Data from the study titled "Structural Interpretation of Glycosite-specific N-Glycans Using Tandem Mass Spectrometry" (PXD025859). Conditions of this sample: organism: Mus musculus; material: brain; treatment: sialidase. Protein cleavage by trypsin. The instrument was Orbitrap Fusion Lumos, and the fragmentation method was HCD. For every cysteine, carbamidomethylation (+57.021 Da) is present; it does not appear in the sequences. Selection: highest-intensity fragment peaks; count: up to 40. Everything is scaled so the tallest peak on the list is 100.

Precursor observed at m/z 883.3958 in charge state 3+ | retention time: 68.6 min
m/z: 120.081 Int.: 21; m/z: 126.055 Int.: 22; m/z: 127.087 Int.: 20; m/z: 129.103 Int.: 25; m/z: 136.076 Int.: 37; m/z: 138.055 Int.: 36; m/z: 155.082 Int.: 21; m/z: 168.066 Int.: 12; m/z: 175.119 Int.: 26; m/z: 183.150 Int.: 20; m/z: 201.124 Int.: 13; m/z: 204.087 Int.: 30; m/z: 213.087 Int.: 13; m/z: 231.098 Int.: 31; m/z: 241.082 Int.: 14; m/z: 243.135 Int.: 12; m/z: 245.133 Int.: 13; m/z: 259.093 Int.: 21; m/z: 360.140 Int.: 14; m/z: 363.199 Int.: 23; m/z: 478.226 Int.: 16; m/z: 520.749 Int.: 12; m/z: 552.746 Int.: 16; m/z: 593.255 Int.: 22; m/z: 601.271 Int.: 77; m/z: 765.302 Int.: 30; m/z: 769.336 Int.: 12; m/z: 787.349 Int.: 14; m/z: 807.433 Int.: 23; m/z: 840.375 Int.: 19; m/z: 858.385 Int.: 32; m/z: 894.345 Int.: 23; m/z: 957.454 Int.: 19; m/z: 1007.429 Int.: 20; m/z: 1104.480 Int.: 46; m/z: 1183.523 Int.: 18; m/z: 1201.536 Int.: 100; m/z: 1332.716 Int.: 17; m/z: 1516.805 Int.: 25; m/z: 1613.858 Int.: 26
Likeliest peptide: PTVDDTSAAVTEEMPPLEGDDDTSR [near certain]
PTMs: none; Mass error: +8.0 ppm; Explained intensity: 64%; Bonds covered: 12 of 24; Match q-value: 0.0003; Taxon: Mus musculus; Precursor neutral mass: 2647.166 Da; Order not fixed by the main ion series: P1-A8, T11-M14, G19-D20, T23-S24
Ions assigned: y1 (175.119), internal TV (201.124), internal TE-H2O (213.087), internal TE (231.098), internal EE-H2O (241.082), internal LE (243.135), internal EE (259.093), internal TEE (360.140), y3 (363.199), y4 (478.226), y10^2 (552.746), y5 (593.255), y11^2 (601.271), y7 (765.302), b8-H2O (769.336), b8 (787.349), b9-H2O (840.375), b9 (858.385), y8 (894.345), b10 (957.454), y9 (1007.429), y10 (1104.480), y11-H2O (1183.523), y11 (1201.536)